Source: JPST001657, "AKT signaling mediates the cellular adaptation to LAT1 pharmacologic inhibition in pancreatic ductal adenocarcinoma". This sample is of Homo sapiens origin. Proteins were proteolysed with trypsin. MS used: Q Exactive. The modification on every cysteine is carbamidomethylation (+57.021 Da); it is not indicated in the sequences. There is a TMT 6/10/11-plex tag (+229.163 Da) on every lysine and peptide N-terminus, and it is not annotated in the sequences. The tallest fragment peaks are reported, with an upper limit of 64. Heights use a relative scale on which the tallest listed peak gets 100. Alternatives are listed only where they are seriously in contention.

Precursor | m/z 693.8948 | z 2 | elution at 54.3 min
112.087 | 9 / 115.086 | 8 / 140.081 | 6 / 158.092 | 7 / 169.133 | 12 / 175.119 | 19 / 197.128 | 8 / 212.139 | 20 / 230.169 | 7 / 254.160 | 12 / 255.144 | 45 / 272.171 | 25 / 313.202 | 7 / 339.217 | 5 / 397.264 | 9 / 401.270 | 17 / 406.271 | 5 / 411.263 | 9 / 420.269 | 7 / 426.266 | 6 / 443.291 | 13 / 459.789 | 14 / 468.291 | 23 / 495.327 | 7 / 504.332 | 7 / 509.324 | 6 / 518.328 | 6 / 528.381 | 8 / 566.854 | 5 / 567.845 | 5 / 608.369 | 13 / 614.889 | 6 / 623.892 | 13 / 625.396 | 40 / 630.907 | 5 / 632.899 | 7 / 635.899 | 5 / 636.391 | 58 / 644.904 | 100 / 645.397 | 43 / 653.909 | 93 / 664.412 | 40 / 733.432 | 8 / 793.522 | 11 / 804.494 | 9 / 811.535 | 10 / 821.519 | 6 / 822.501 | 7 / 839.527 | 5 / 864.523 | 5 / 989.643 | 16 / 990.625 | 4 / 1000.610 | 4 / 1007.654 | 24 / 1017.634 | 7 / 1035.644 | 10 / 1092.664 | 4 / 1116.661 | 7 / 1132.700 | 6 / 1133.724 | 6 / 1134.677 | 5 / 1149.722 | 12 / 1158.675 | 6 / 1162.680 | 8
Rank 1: GRLS[+79.9663]PVPVPR
Match confidence: 99%
Mods: phosphorylation on S4; Chemical formula: C56[13C]4H105N17[15N]O17P; Calculated monoisotopic mass: 1385.7747 Da; Mass error: +0.2 ppm; Share of listed intensity explained: 45%; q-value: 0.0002; From protein: RNA-binding protein Raly (RALY, Q9UKM9); Location: 132-141; Organism: Homo sapiens; Neutral mass: 1385.775 Da
Annotation:
175.119	y1 +R
272.171	y2 +P
468.291	y4 +PV
664.412	y6 +PV
443.291	b2 +GR
158.092	y1-NH3
254.160	y2-H2O
255.144	y2-NH3
733.432	y7-H3PO4
426.266	b2-NH3
625.396	b4-H3PO4
821.519	b6-H3PO4
411.263	b6-H3PO4²⁺
459.789	b7-H3PO4²⁺
1017.634	b8-H3PO4
509.324	b8-H3PO4²⁺
528.381	a3
644.904	parent-H3PO4²⁺
169.133	int(PV-CO)
197.128	int(PV)
112.087	imm R-NH3
230.169	whole tag